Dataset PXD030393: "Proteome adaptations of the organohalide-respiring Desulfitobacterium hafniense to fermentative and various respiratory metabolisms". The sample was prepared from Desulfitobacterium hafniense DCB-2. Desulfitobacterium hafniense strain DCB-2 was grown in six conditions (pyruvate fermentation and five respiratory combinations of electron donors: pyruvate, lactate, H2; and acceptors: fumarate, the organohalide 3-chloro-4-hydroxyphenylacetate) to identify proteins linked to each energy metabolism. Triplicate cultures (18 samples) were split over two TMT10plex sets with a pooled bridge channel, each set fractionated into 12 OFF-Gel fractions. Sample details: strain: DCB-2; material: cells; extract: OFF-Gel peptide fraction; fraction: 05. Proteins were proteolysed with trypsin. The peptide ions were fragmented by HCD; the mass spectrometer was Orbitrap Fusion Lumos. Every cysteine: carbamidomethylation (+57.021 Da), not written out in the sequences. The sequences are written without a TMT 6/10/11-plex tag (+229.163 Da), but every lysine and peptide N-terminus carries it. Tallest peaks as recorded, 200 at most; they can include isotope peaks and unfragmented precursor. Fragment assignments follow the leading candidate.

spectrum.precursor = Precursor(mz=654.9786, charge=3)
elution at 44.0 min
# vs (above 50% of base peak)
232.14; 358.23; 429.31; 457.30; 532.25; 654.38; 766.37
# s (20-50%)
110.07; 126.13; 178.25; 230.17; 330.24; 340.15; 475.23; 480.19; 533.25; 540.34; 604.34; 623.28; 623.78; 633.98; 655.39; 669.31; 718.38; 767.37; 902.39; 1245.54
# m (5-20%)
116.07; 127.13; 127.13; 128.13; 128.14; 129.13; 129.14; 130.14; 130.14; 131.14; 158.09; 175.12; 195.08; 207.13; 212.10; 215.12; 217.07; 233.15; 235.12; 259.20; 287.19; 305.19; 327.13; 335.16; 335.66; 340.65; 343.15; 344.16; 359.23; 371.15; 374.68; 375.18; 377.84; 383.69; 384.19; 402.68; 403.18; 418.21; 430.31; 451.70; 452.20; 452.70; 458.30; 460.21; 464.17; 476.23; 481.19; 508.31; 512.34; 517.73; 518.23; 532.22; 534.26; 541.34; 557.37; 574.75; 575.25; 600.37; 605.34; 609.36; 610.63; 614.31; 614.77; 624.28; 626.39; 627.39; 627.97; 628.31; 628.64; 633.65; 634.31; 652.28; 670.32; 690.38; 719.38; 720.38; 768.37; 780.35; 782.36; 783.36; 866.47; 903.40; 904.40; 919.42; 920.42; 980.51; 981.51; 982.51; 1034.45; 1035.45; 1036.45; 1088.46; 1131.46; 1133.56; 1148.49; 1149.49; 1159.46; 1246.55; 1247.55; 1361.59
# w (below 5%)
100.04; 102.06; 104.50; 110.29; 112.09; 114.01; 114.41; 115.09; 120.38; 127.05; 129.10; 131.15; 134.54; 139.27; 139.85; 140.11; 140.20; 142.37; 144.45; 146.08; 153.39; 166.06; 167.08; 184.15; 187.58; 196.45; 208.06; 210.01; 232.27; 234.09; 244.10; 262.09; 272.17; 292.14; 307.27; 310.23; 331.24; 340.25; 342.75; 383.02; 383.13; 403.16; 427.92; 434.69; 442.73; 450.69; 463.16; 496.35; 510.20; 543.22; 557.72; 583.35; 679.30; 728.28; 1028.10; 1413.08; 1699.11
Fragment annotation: Imm-E 102.06, Imm-H 110.07, Imm-R-NH3 112.09, reporter 126.13, reporter 127.13, reporter 127.13, reporter 128.13, reporter 128.14, reporter 129.13, reporter 129.14, reporter 130.14, reporter 130.14, reporter 131.14, reporter 131.15, y1-NH3 158.09, y1 175.12, internal-PH-CO 207.13, internal-NP 212.10, y2-NH3 215.12, whole tag 230.17, y2 232.14, y2 13C 233.15, internal-PH 235.12, internal-GGE 244.10, a1 259.20, internal-M(+15.99)N 262.09, b1 287.19, internal-PHG 292.14, internal-PND 327.13, a2 330.24, a2 13C 331.24, y7(2+) 335.16, y7(2+) 13C 335.66, b2 358.23, b2 13C 359.23, y8-H2O(2+) 374.68, y8-H2O(2+) 13C 375.18, internal-NDH(+15.99) 383.13, y8(2+) 383.69, y8(2+) 13C 384.19, y4 418.21, a3 429.31, a3 13C 430.31, y9-NH3(2+) 451.70, y9-NH3(2+) 13C 452.20, y9-NH3(2+) 13C2 452.70, b3 457.30, b3 13C 458.30, y9(2+) 460.21, y5 475.23, y5 13C 476.23, internal-PNDH(+15.99) 480.19, internal-PNDH(+15.99) 13C 481.19, y10(2+) 517.73, y10(2+) 13C 518.23, y6 532.25, y6 13C 533.25, y6 13C2 534.26, b4-CH4SO 540.34, b4-CH4SO 13C 541.34, y11(2+) 574.75, y11(2+) 13C 575.25, b4 604.34, b4 13C 605.34, y12-NH3(2+) 614.77, y12(2+) 623.28, y12(2+) 13C 623.78, y12(2+) 13C2 624.28, precursor-CH4SO(3+) 633.65, precursor-CH4SO(3+) 13C 633.98, precursor-CH4SO(3+) 13C2 634.31, y7-NH3 652.28, b5-CH4SO 654.38, b5-CH4SO 13C 655.39, y7 669.31, y7 13C 670.32, a5 690.38, b5 718.38, b5 13C 719.38, b5 13C2 720.38, y8 766.37, y8 13C 767.37, y8 13C2 768.37, y9-NH3 902.39, y9-NH3 13C 903.40, y9-NH3 13C2 904.40, y9 919.42, y9 13C 920.42, b8-CH4SO 980.51, y10 1034.45, y10 13C 1035.45, y10 13C2 1036.45, y11-NH3 1131.46, b9-CH4SO 1133.56, y11 1148.49, y11 13C 1149.49, y12 1245.54, y12 13C 1246.55, y12 13C2 1247.55
Assignment: GAVM(+15.99)NPNDH(+15.99)PHGGGEGR
Probability: 0.90
Monoisotopic mass: 1961.8965 Da
Error: +8.9 ppm
Backbone bonds with an ion: 15 of 16
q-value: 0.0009
Protein's organism: Desulfitobacterium hafniense
Neutral mass: 1961.914 Da
Order taken from the database: G14-E15